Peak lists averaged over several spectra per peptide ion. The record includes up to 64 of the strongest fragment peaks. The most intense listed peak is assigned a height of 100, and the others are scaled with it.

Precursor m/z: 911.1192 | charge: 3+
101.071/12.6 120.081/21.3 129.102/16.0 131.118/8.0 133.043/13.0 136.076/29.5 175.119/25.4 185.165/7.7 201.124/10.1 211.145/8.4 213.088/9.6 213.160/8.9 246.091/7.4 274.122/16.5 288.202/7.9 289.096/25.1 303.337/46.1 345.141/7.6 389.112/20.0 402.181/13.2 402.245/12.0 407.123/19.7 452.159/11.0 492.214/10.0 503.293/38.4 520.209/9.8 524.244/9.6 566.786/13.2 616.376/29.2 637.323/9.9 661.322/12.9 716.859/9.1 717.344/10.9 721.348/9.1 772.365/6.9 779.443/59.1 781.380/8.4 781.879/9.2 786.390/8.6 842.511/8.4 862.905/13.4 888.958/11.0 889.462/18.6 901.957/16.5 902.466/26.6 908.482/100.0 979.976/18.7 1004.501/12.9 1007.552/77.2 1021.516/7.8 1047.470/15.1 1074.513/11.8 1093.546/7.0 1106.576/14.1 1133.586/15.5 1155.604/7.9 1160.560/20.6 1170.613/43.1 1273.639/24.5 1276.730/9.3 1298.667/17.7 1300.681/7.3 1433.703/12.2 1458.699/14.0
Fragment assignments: 101.071 imm. Q, 133.043 imm. C(cam), 136.076 imm. Y, 175.119 y1, 274.122 internal-LC[Carbamidomethyl], 288.202 y2, 289.096 internal-C[Carbamidomethyl]Q, 389.112 b4-H2O, 402.181 internal-LC[Carbamidomethyl]Q, 402.245 y3, 407.123 b4, 452.159 internal-C[Carbamidomethyl]QY, 492.214 a5, 503.293 y4, 520.209 b5, 524.244 b10++, 616.376 y5, 637.323 b12++, 717.344 b13++, 721.348 y11-NH3++, 772.365 b14-H2O++, 779.443 y6, 781.380 b14++, 781.879 b14++ isotope, 786.390 y12++, 862.905 b15++, 908.482 y7, 1007.552 y8, 1021.516 y16++, 1047.470 b10, 1106.576 y18++, 1160.560 b11, 1170.613 y9, 1273.639 b12, 1298.667 y10, 1433.703 b13, 1458.699 y11
Candidate sequences:
#1 DGSM[Oxidation]IGLNKDILC[Carbamidomethyl]QYVEYITNIR - 0.99
Modified residues: oxidation on M4 and carbamidomethylation on C13 | Formula: C118H191N31O39S2 | Theoretical neutral mass: 2730.3357 Da | Explained intensity: 69% | Cleavages seen: 16 of 22 | Protein: Ribonucleoside-diphosphate reductase 1 subunit beta (nrdB, P69924) | Residues: 294-316 | Taxon: Escherichia coli | Order not fixed by the main ion series: D1-M4, G6-L7, N8-D10

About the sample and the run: Organism of origin: Escherichia coli. Precursors were fragmented using HCD.